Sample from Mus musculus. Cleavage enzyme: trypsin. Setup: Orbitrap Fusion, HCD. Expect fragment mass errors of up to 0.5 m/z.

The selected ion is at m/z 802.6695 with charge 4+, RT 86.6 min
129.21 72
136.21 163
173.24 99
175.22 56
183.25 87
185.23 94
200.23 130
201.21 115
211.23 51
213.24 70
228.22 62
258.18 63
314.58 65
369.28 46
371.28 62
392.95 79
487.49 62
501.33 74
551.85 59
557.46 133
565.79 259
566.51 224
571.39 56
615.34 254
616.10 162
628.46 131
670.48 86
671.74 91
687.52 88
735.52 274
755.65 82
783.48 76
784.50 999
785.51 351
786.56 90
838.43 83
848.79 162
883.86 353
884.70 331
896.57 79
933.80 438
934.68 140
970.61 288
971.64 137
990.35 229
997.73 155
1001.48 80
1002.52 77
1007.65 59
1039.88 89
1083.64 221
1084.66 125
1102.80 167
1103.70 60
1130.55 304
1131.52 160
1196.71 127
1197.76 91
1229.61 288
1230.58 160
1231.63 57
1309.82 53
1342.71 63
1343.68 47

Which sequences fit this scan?
  NLNQHSGSYEVIVAEGEALLLSVPPGEEKK, 99%

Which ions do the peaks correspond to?
687.52 [y6], 784.50 [y7], 392.95 [y7(2+)], 970.61 [y9], 1083.64 [y10], 1196.71 [y11], 755.65 [y14(2+)], 848.79 [y16(2+)], 883.86 [y17(2+)], 933.80 [y18(2+)], 990.35 [y19(2+)], 1039.88 [y20(2+)], 228.22 [b2], 838.43 [b8], 1001.48 [b9], 501.33 [b9(2+)], 1130.55 [b10], 565.79 [b10(2+)], 1229.61 [b11], 615.34 [b11(2+)], 1342.71 [b12], 670.48 [y6-17], 211.23 [b2-17], 997.73 [b19-18(2+)], 200.23 [a2], 136.21 [Y immonium], 785.51 [y7 iso1], 971.64 [y9 iso1], 1084.66 [y10 iso1], 1131.52 [b10 iso1], 1197.76 [y11 iso1], 1230.58 [b11 iso1], 1343.68 [b12 iso1]

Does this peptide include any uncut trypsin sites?
1, on the C-terminal side of K29.

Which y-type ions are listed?
y6, y7, y9, y10, y11, y14, y16, y17, y18, y19 and y20.

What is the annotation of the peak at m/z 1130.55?
It is b10 at m/z 1130.55: the first 10 residues (NLNQHSGSYE), charge 1+.

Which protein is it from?
Microtubule-actin cross-linking factor 1, isoforms 1/2/3/4 (Macf1, Q9QXZ0), residues 4806 to 4835.